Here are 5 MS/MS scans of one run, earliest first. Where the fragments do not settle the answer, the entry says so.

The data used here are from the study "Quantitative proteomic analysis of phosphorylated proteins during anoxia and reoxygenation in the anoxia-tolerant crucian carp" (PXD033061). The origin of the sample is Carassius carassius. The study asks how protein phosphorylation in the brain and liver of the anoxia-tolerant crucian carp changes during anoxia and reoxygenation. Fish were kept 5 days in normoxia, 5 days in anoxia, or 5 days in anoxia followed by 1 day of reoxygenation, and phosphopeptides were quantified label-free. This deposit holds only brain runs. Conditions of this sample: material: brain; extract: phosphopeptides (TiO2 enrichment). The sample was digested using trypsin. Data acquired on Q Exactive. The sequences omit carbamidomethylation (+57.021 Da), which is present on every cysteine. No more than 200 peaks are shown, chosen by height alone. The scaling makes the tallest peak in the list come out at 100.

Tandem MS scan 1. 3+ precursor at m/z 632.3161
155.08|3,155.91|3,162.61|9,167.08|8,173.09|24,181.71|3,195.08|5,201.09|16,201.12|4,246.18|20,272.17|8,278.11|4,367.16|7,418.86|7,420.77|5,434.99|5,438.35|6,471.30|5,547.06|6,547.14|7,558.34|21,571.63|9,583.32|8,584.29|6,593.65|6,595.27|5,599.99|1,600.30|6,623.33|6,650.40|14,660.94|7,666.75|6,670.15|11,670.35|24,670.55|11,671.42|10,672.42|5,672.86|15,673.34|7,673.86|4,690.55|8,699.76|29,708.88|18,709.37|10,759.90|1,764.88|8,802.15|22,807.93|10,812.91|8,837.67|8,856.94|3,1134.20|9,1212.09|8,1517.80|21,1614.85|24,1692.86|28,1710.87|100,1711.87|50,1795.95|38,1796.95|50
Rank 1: LSPT[+79.9663]AVEDDSKLSAKPR selected as M+1
Chance of being right: 45%
Also possible: LS[+79.9663]PTAVEDDSKLSAKPR selected as M+1, 45%
The doubt is over which residue is modified.
Labelled peaks, assuming the first:
ion	m/z
y2	272.17
y4	471.30
y5	558.34
y6	671.42
y11^2	623.33
y12^2	672.86
b2	201.12
y6 iso1	672.42

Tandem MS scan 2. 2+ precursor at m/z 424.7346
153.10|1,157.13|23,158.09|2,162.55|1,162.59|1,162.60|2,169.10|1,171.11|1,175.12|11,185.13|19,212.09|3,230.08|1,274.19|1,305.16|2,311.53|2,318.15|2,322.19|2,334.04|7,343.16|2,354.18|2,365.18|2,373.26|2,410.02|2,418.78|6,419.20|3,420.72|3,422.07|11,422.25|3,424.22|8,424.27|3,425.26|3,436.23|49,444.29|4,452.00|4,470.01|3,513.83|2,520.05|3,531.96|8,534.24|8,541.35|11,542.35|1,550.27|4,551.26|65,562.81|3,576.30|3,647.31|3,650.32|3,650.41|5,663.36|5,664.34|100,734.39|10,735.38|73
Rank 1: IALN[+0.9840]NFR
Chance of being right: 99%
Also possible: nothing close
PTMs: deamidation on N4; Residues whose order the peaks leave open: none
Labelled peaks:
ion	m/z
y1	175.12
y2	322.19
y3	436.23
y4	551.26
y5	664.34
y6	735.38
b2	185.13
y1-NH3	158.09
y2-NH3	305.16
y3-NH3	419.20
y5-NH3	647.31
a2	157.13
N[+0.9840]N internal	230.08
LN[+0.9840]N internal	343.16

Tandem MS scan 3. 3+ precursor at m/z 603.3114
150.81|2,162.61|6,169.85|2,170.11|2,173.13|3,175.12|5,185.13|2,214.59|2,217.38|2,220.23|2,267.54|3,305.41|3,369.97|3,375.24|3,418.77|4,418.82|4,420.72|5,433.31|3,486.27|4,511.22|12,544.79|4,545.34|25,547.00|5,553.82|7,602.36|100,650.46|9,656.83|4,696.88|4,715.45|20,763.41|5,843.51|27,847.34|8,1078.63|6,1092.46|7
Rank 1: AGS[+79.9663]PKQESVGALGGLSLR selected as M+1
Chance of being right: 80%
Also possible: nothing close
Labelled peaks:
ion	m/z
y1	175.12
y3	375.24
y5	545.34
y7	715.45
y9	843.51
b10^2	511.22
b11	1092.46
b8-H2O	847.34
AL internal	185.13

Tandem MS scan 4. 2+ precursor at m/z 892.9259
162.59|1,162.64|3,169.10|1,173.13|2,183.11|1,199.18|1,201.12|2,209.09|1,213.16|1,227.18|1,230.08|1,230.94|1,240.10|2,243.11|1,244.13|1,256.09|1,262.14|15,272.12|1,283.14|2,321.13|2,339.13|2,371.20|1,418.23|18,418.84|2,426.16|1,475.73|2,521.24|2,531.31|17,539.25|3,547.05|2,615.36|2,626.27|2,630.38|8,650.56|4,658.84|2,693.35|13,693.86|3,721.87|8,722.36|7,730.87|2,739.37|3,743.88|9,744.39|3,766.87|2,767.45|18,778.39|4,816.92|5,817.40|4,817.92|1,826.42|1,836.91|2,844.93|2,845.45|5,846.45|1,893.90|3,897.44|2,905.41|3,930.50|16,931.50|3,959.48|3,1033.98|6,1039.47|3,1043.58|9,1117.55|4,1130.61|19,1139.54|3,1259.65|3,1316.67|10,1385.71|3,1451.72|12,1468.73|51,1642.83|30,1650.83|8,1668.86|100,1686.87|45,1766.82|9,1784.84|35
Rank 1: LSTS[+79.9663]GESLYHVLGVDK
Chance of being right: 95%
Also possible: nothing close
PTMs: phosphorylation on S4; Residues whose order the peaks leave open: L1-S2, T3-S4, G13-V14, D15-K16
Labelled peaks:
ion	m/z
y2	262.14
y4	418.23
y5	531.31
y6	630.38
y7	767.45
y8	930.50
y9	1043.58
y10	1130.61
y11	1259.65
y12	1316.67
y12^2	658.84
b2	201.12
y2-H2O	244.13
y13-H3PO4	1385.71
y13-H3PO4^2	693.35
y14-H3PO4^2	743.88
b2-H2O	183.11
a2	173.13
precursor	1784.84
GVD internal	272.12
y13-H3PO4^2 iso1	693.86

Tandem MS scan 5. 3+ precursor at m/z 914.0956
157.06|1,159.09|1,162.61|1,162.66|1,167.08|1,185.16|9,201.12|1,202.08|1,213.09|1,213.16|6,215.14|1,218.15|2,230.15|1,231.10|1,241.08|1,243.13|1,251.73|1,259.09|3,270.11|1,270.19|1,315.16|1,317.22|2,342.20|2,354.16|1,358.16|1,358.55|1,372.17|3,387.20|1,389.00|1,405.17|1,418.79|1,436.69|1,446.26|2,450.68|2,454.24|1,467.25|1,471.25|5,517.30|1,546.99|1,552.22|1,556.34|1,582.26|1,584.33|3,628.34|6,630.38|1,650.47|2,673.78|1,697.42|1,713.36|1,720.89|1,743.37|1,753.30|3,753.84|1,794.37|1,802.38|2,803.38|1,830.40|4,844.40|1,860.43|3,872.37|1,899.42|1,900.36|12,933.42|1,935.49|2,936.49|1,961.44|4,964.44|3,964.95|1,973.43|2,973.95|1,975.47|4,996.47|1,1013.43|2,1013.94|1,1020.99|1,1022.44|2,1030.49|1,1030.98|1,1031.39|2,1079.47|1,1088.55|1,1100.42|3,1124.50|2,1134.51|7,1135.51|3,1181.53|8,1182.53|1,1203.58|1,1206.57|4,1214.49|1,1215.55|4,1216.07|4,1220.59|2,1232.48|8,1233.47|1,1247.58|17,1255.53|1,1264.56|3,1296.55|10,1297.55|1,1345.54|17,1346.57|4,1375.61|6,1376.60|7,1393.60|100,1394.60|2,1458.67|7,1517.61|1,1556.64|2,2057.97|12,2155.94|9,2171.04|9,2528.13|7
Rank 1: IVEEIIQ[+0.9840]ETKGES[+79.9663]DLDDDLAEVAK
Chance of being right: 90%
Also possible: nothing close
PTMs: deamidation on Q7 and phosphorylation on S13; Residues whose order the peaks leave open: I1-V2, Q7-K10, G11-S13, A23-K24
Labelled peaks:
ion	m/z
y2	218.15
y3	317.22
y4	446.26
y5	517.30
y6	630.38
y8	860.43
y9	975.47
y10	1088.55
y11	1203.58
y14	1556.64
y18^2	1022.44
y22	2528.13
y22^2	1264.56
b2	213.16
b3	342.20
b4	471.25
b5	584.33
b6	697.42
y2-NH3	201.12
y14-H3PO4	1458.67
y16-H3PO4^2	844.40
y18-H3PO4^2	973.43
y18-H2O^2	1013.43
a2	185.16
a5	556.34